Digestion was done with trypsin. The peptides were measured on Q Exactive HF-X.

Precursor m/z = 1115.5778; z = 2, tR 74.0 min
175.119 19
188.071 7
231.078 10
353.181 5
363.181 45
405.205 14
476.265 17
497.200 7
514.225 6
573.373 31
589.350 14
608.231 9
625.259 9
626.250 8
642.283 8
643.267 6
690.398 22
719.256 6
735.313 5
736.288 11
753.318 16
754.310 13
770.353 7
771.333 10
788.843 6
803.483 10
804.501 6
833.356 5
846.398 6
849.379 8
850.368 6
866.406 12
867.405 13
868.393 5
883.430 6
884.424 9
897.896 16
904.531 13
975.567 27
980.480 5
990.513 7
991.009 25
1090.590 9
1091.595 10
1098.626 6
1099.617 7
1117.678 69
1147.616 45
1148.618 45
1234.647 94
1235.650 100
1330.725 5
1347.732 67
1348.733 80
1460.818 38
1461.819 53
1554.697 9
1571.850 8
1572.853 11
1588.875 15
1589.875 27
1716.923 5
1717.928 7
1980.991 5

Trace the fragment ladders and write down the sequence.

Converting the precursor at m/z 1115.5778 (2+) to neutral mass gives 2229.141 Da.

With water plus a proton (19.018) as the starting point, the y ladder from the C-terminus reads:
y1 175.119: +156.101 = R
y3 363.181: +188.062 = a gap that may be G + M, or S + T (this step gives no order)
y4 476.265: +113.084 = L/I
y5 589.350: +113.085 = L/I
y6 690.398: +101.048 = T
y7 803.483: +113.085 = L/I
y8 904.531: +101.048 = T
y9 975.567: +71.036 = A
y10 1090.590: +115.023 = perhaps D
y11 1147.616: +57.026 = G
y12 1234.647: +87.031 = S
y13 1347.732: +113.085 = L/I
y14 1460.818: +113.086 = L/I
y15 1588.875: +128.057 = Q
y16 1716.923: +128.048 = Q
Taking the last y ion from MH+ leaves 513.23 = a stretch that the mass alone does not identify

Beginning at a proton (1.007), read the b ions from the N-terminus:
b(n) 514.225: +513.218 = a stretch that the mass alone does not identify
b(n) 642.283: +128.058 = Q
b(n) 770.353: +128.070 = Q
b(n) 883.430: +113.077 = L/I

That gives <513.218>QQLLSG<115.023>ATLTLL<188.062>R; these steps do not settle the rest. L stands for leucine or isoleucine, which have the same mass.

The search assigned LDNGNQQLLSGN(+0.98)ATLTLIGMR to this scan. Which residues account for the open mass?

Gap 513.218 -> LDNGN (513.218)
Gap 115.023 -> N(+0.98) (115.027)
Gap 188.062 -> GM (188.062)
The peptide's calculated mass is 2229.142 Da.

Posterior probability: 0.99
Ions assigned: 175.119 y1 | 363.181 y3 | 476.265 y4 | 497.200 b5-NH3 | 514.225 b5 | 589.350 y5 | 625.259 b6-NH3 | 642.283 b6 | 690.398 y6 | 753.318 b7-NH3 | 770.353 b7 | 803.483 y7 | 866.406 b8-NH3 | 867.405 b8-NH3 isotope | 883.430 b8 | 904.531 y8 | 975.567 y9 | 1090.590 y10 | 1091.595 y10 isotope | 1147.616 y11 | 1148.618 y11 isotope | 1234.647 y12 | 1235.650 y12 isotope | 1347.732 y13 | 1348.733 y13 isotope | 1460.818 y14 | 1461.819 y14 isotope | 1571.850 y15-NH3 | 1572.853 y15-NH3 isotope | 1588.875 y15 | 1589.875 y15 isotope | 1716.923 y16 | 1717.928 y16 isotope